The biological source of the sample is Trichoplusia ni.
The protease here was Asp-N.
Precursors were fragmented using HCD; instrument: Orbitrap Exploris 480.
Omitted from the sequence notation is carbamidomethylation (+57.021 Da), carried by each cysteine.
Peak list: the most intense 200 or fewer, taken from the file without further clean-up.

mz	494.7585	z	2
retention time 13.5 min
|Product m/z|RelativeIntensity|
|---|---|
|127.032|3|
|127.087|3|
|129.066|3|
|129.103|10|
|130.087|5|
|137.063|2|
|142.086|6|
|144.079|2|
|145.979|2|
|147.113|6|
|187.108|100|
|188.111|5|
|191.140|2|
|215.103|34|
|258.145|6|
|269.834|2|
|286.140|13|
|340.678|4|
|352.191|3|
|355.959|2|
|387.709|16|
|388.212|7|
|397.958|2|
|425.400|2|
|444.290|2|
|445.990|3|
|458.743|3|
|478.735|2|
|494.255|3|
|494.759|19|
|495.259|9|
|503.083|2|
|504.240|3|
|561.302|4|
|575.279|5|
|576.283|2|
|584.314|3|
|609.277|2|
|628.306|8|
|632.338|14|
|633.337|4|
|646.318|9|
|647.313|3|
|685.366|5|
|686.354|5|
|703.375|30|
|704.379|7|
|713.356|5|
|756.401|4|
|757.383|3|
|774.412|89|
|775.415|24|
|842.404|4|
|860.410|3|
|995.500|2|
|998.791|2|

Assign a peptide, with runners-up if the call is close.
1. DVAAAREEK [0.99]

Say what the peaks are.
187.11 a2, 774.41 y7, 215.10 b2, 703.38 y6, 775.42 y7 isotope, 494.76 p++, 387.71 y7++, 632.34 y5, 286.14 b3, 129.10 y1-H2O, 495.26 p++ isotope, 388.21 y7++ isotope, 704.38 y6 isotope, 258.15 a3, 147.11 y1, 713.36 b7, 188.11 a2 isotope, 685.37 y6-H2O, 130.09 y1-NH3, 686.35 y6-NH3, 633.34 y5 isotope, 842.40 b8, 756.40 y7-H2O, 561.30 y4, 757.38 y7-NH3, 352.19 y6++, 584.31 b6